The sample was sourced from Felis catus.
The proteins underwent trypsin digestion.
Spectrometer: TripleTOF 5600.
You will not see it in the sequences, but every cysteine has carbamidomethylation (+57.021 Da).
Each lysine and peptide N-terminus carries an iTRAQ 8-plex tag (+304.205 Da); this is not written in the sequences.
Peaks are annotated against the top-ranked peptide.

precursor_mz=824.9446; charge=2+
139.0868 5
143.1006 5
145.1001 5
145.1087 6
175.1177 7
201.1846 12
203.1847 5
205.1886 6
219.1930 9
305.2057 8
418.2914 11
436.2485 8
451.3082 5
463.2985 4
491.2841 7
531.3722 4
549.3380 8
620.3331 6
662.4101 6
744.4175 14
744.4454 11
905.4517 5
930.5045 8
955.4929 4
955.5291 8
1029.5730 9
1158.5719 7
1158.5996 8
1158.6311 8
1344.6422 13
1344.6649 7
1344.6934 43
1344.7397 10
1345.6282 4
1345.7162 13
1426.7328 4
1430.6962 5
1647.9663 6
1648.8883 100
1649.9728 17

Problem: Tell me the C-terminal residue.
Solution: Arginine (R)

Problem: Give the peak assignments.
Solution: 175.1177 y1; 463.2985 a1; 491.2841 b1; 620.3331 b2; 744.4454 y6; 905.4517 b5; 930.5045 y8; 1029.5730 y9; 1158.5996 y10; 1344.6649 b9-17; 1648.8883 p

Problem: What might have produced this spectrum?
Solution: WEVADLQSQLR
Chance of being right: 99%

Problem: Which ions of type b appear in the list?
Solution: b1, b2 and b5.

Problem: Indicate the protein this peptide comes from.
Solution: Ubiquinol-cytochrome c reductase core protein 2 (UQCRC2, A0ABI7YQ76), residues 149 to 159.

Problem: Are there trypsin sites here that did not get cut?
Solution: None were missed.

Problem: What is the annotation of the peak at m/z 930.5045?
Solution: m/z 930.5045 is labelled y8, which refers to the last 8 residues (ADLQSQLR), charge 1+.